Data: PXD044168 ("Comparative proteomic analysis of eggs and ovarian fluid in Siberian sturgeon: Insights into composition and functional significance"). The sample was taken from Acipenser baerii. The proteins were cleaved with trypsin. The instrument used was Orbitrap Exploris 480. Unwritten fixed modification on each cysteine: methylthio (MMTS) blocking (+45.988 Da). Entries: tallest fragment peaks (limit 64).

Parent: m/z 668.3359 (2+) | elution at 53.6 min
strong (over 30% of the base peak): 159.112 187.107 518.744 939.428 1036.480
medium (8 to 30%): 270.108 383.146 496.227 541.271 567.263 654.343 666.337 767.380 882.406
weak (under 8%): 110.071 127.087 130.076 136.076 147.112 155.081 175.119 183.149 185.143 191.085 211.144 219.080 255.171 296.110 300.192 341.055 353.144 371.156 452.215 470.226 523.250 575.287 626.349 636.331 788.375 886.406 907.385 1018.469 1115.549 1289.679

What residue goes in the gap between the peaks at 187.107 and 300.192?
With a residue mass of 113.084, leucine or isoleucine (L/I) matches the gap of 113.085.

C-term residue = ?
Lysine, K.

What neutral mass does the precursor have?
With 1.00728 as the proton mass, (m/z − 1.00728) × 2 = 1334.657 Da.

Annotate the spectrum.
147.112 [y1]; 296.110 [y2]; 383.146 [y3]; 496.227 [y4]; 567.263 [y5]; 666.337 [y6]; 767.380 [y7]; 882.406 [y8]; 939.428 [y9]; 1036.480 [y10]; 518.744 [y10++]; 575.287 [y11++]; 187.107 [b2]; 300.192 [b3]; 1018.469 [y10-H2O]; 159.112 [a2]; 127.087 [internal PG-CO]; 155.081 [internal PG]; 183.149 [internal LP-CO]; 211.144 [internal LP]; 270.108 [internal PGD]; 371.156 [internal PGDT]; 470.226 [internal PGDTV]

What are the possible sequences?
SVLPGDTVALSCK
Chance of being right: 99%

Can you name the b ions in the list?
b2 and b3.

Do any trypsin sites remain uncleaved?
Zero.

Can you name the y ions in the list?
y1, y2, y3, y4, y5, y6, y7, y8, y9, y10 and y11.